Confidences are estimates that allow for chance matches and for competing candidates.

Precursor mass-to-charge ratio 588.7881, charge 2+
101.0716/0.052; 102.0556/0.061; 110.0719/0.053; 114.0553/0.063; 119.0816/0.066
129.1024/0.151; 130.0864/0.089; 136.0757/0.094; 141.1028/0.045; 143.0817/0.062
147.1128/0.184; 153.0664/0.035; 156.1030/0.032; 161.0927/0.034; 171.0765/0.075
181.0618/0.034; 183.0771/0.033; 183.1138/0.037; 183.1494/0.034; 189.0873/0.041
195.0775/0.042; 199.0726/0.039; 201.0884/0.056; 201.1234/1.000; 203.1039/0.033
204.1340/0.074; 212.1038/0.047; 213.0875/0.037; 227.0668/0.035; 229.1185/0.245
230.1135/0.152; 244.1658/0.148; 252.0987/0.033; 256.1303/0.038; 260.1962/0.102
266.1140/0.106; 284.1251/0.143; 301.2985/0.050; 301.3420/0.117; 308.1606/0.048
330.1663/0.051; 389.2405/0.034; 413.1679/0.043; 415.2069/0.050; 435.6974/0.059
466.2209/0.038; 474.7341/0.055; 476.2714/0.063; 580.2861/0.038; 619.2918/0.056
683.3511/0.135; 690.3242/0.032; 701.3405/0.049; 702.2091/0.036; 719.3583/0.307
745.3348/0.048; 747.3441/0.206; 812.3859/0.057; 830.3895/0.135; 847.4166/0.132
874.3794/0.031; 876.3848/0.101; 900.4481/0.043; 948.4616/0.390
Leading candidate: DITQENSELK (99%)
Modifications: none | Elemental formula: C48H81N13O21 | Calculated monoisotopic mass: 1175.5670 Da | Precursor mass error: -4.5 ppm | Explained intensity: 56% | Bond coverage: 7 of 9 | Protein: Transmembrane anterior posterior transformation protein 1 (Tapt1, Q4VBD2) | Location: 533-542 | Taxon: Mus musculus | Neutral mass: 1175.562 Da
Fragment matches: 101.0716 [Q immonium] | 102.0556 [E immonium] | 129.1024 [y1-18] | 130.0864 [y1-17] | 147.1128 [y1] | 201.1234 [a2] | 212.1038 [int. TQ-18] | 229.1185 [b2] | 230.1135 [int. TQ] | 260.1962 [y2] | 330.1663 [b3] | 389.2405 [y3] | 415.2069 [y7-18^2+] | 466.2209 [y8-17^2+] | 474.7341 [y8^2+] | 476.2714 [y4] | 701.3405 [y6-18] | 719.3583 [y6] | 830.3895 [y7-17] | 847.4166 [y7] | 948.4616 [y8]

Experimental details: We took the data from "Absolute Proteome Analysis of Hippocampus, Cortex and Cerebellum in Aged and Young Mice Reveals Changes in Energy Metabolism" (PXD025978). The biological material was derived from Mus musculus. Proteins were proteolysed with trypsin. Fragmentation was carried out by HCD, with Q Exactive HF as the instrument.